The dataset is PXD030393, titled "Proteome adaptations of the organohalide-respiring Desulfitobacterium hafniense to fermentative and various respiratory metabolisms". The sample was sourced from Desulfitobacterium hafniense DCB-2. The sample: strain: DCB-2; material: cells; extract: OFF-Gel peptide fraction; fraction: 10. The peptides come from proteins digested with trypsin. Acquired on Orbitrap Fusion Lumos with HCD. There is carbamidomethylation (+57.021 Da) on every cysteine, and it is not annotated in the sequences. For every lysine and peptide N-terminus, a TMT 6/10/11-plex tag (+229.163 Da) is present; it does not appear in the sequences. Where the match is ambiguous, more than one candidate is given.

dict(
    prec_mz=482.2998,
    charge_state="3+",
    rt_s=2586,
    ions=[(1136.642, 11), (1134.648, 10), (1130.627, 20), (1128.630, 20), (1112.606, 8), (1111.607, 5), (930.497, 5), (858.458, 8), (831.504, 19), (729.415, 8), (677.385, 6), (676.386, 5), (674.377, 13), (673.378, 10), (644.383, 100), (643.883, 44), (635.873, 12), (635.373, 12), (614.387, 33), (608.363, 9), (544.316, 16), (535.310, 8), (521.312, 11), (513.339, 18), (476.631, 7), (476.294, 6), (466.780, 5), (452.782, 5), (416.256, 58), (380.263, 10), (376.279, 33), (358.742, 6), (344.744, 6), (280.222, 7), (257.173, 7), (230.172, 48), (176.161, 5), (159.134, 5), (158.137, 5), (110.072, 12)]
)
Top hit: no reliable match
Observed mass: 1443.878 Da